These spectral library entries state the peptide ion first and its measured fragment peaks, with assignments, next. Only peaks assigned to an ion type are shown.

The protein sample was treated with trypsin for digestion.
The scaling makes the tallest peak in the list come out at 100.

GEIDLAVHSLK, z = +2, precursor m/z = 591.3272
187.073	54	b2
300.158	55	b3
308.170	27	int AVH
324.170	45	int VHS
338.187	27	int HSL
347.233	29	y3
484.288	100	y4
581.283	18	b6-18
583.357	45	y5
636.378	20	y6-18
654.411	48	y6
767.479	45	y7
882.487	63	y8
Confidence: near certain

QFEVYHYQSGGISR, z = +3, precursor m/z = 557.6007
101.075	7	a1
158.095	8	y1-17
175.120	17	y1
245.129	26	y2-17
248.142	12	a2
258.126	33	b2-18
259.109	19	b2-17
262.155	16	y2
315.166	6	int SGGI
387.166	39	b3-18
388.151	16	b3-17
400.196	15	int VYH
432.255	15	y4
464.188	18	int YHY
486.233	47	b4-18
489.275	31	y5
502.746	17	y9(2+)
576.303	75	y6
649.288	31	b5-18
686.356	12	y7-18
687.334	23	y7-17
704.373	23	y7
786.341	8	b6-18
849.413	6	y8-18
850.409	7	y8-17
867.419	100	y8
1004.507	8	y9
Confidence: near certain

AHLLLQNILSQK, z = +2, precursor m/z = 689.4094
130.091	12	y1-17
209.108	100	b2
322.177	16	b3
356.185	12	int LQN
362.206	19	y3
435.279	25	b4
469.277	18	int LLQN
475.285	14	y4
548.343	14	b5
588.361	16	y5
676.385	7	b6
702.404	11	y6
762.454	10	a7
790.430	10	b7
830.482	7	y7
903.540	14	b8
943.524	10	y8
1056.631	12	y9
1169.681	14	y10
Confidence: near certain

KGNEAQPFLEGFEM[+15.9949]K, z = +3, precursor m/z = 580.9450
277.121	24	y2-17
283.141	19	b3-17
294.146	38	y2
300.164	34	b3
363.177	17	b7(2+)
411.197	35	b4-18
429.211	49	b4
472.254	19	a5
482.229	27	b5-18
500.228	26	y8-17(2+)
500.250	54	b5
506.264	15	y4-64
563.272	42	y5-64
610.279	39	b6-18
611.260	20	b6-17
627.277	34	y5
628.305	100	b6
692.326	30	y6-64
707.356	12	b7-18
738.292	23	y6-18
756.305	19	y6
805.413	65	y7-64
844.414	11	a8
855.370	20	b8-17
869.393	17	y7
872.419	32	b8
985.509	19	b9
Confidence: near certain

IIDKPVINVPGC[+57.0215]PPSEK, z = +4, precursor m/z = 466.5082
133.047	18	Imm-C(cam)
147.117	12	y1
169.135	10	int PV-28
185.096	7	int PS
197.130	15	int PV
199.182	22	a2
227.182	7	b2
228.135	8	int IN
244.133	12	int DK
258.146	18	y2-18
276.161	12	y2
279.159	9	y5(2+)
296.125	14	int PSE-18
310.215	17	int PVI
314.133	8	int PSE
315.116	11	int PGC[+57.0215]
342.212	10	b3
363.186	22	y3
411.185	16	int PPSE
442.233	11	y4-18
460.241	64	y4
462.234	8	precursor-17(4+)
523.319	8	int PVINV
539.278	10	y5-18
557.285	100	y5
666.417	9	b6
779.501	12	b7
871.382	14	y8
893.536	29	b8
992.636	7	b9
Confidence: near certain